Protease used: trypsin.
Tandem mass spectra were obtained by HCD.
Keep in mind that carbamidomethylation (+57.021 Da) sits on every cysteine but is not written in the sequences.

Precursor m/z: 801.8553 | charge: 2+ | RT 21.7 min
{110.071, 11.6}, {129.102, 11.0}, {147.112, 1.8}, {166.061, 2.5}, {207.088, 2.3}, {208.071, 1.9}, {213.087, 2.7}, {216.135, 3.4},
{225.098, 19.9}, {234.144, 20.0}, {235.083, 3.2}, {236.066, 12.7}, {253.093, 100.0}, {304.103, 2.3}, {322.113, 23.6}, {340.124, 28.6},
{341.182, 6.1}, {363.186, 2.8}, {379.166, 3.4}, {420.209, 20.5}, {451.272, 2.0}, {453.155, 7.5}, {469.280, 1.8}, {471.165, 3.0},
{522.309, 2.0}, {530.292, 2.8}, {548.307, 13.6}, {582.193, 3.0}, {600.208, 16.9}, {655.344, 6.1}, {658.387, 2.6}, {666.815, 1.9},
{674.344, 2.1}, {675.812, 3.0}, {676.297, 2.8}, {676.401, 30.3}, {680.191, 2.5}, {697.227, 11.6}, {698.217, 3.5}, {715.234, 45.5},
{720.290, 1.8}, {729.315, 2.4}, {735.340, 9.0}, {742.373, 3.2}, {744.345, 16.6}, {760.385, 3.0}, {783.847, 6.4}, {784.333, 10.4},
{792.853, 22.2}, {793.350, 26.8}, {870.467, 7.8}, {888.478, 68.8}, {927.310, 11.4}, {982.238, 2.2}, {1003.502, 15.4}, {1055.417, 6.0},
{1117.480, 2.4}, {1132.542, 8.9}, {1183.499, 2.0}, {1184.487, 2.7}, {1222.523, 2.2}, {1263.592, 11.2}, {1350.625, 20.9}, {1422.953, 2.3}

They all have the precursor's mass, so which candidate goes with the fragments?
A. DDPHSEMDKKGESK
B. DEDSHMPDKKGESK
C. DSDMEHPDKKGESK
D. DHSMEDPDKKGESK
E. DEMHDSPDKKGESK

D = DHSMEDPDKKGESK. Match counts for b and y ions: 10 for A, 12 for B, 12 for C, 21 for D and 12 for E.

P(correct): 0.99
Ion assignments: 110.07 = imm(H), 129.10 = y1-H2O, 147.11 = y1, 213.09 = internal DP, 216.14 = y2-H2O, 225.10 = a2, 234.14 = y2, 235.08 = b2-H2O, 253.09 = b2, 322.11 = b3-H2O, 340.12 = b3, 341.18 = internal PDK, 363.19 = y3, 420.21 = y4, 453.16 = b4-H2O, 469.28 = internal PDKK, 471.17 = b4, 530.29 = y5-H2O, 548.31 = y5, 582.19 = b5-H2O, 600.21 = b5, 655.34 = internal PDKKGE, 658.39 = y6-H2O, 666.82 = y12-H2O++, 675.81 = y12++, 676.40 = y6, 697.23 = b6-H2O, 715.23 = b6, 720.29 = b13-NH3++, 735.34 = y13-H2O++, 744.35 = y13++, 792.85 = parent-H2O++, 793.35 = parent-NH3++, 870.47 = y8-H2O, 888.48 = y8, 927.31 = b8, 1003.50 = y9, 1055.42 = b9, 1132.54 = y10, 1183.50 = b10, 1222.52 = b11-H2O, 1263.59 = y11, 1350.63 = y12